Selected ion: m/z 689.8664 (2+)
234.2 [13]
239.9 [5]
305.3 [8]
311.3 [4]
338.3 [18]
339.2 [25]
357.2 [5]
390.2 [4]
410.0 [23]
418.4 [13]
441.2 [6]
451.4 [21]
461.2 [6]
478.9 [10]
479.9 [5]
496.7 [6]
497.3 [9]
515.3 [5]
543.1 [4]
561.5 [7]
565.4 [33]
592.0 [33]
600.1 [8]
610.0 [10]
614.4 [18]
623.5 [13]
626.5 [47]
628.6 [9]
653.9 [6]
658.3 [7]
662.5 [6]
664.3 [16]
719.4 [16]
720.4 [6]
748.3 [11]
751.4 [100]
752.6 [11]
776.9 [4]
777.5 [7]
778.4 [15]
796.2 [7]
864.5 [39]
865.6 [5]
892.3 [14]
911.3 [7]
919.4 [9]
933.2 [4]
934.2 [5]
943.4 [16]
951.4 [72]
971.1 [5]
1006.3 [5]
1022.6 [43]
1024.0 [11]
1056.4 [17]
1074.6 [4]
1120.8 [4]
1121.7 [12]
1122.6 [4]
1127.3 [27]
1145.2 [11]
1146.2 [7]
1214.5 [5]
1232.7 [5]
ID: EQVASLSVM[Oxidation]IASK (very strong, 99%)
PTMs: oxidation on M9
Molecular formula: C58H103N15O21S
Theoretical neutral mass: 1377.7174 Da
Explained intensity: 49%
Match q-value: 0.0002
Fragment matches: y2 (234.2), y3 (305.3), y4 (418.4), y5 (565.4), y6 (664.3), y7 (751.4), y8 (864.5), y9 (951.4), y10 (1022.6), y11 (1121.7), y11(2+) (561.5), b3 (357.2), b5 (515.3), b6 (628.6), b10 (1074.6), b3-H2O (339.2), b5-H2O (497.3), b9-H2O (943.4), y7 iso1 (752.6), y8 iso1 (865.6), y11 iso1 (1122.6)

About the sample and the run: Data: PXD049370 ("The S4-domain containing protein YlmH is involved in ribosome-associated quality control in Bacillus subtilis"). Source species: Bacillus subtilis subsp. subtilis str. 168. Sample conditions: strain: 168; material: cells; medium: LB; extract: anti-FLAG affinity pull-down, in-gel tryptic digest. Peptides were generated by digestion with trypsin. Spectrometer: Q Exactive Plus. The fragment scans are low resolution (about ±0.5 m/z).